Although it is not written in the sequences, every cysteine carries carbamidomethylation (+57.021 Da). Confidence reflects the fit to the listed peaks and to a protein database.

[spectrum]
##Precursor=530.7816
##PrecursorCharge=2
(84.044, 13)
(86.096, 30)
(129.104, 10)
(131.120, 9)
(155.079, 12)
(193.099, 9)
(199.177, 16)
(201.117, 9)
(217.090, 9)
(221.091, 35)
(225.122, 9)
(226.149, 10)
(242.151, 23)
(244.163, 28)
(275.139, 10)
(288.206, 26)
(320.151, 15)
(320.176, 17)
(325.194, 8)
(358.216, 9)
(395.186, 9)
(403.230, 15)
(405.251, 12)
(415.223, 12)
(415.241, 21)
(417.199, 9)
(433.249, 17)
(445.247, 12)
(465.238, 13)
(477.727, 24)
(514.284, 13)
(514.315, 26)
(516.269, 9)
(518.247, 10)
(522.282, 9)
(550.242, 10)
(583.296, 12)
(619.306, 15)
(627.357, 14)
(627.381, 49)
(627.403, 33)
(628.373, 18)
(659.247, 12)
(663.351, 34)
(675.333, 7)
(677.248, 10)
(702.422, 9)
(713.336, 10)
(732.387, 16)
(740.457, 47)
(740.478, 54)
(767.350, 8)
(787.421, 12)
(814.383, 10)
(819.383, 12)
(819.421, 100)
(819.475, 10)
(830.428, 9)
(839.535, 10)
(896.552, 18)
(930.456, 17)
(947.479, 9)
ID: LQSLTDDLR
Estimated confidence: 99%
Close rivals: none found
Modifications: none
Elemental formula: C44H77N13O17
Mass error: -7.0 ppm
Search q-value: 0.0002
Protein's organism: Homo sapiens
Order not shown by the fragments: T5-D6, L8-R9
Labelled peaks:
  84.044 imm. Q-NH3
  86.096 imm. L/I
  225.122 b2-NH3
  242.151 b2
  288.206 y2
  403.230 y3
  417.199 int(SLTD)
  465.238 y8-H2O++
  619.306 y5
  732.387 y6
  819.421 y7
  930.456 y8-NH3
  947.479 y8

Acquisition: Material from Homo sapiens was analysed. Tryptic digest of 4 µg cell lysate injected directly onto a 2 m, 100 µm i.d. monolithic silica C18 capillary column; 8 h gradient at 500 nL/min; TripleTOF 5600; triplicate measurements. Conditions of this sample: strain: induced pluripotent stem cell line 606A1, passage 46; material: cell lysate. Digested with trypsin. MS used: TripleTOF 5600.